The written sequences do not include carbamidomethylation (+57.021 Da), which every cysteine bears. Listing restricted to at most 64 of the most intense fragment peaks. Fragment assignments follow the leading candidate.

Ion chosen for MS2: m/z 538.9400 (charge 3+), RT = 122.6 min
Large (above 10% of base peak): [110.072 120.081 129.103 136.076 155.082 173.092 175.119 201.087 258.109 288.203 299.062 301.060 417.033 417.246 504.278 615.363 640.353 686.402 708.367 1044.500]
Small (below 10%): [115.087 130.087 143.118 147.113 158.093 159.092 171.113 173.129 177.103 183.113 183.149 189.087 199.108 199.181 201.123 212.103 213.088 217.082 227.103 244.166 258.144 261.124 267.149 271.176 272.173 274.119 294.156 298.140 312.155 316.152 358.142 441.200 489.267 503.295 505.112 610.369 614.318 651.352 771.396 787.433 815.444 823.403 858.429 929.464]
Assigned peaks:
175.119: y1 +R
288.203: y2 +L
503.295: y4 +SQ
640.353: y5 +H
771.396: y6 +M
858.429: y7 +S
929.464: y8 +A
1044.500: y9 +D
201.087: b2 +AE
258.109: b3 +G
158.093: y1-NH3
271.176: y2-NH3
173.092: a2
258.144: internal-GLS
298.140: internal-SLD-H2O
316.152: internal-SLD
110.072: imm H
Top candidate: AEGLSLDASMHSQLR [highly likely]
Modified residues: none; Theoretical neutral mass: 1613.7832 Da; Precursor error: +9.3 ppm

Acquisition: Taxon: Homo sapiens. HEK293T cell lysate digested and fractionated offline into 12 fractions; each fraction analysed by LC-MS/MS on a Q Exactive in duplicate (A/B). Recorded for this sample: strain: HEK293T; material: cells; method: Q Exactive, data-dependent MS/MS. The digesting enzyme was trypsin. The method of fragmentation was HCD.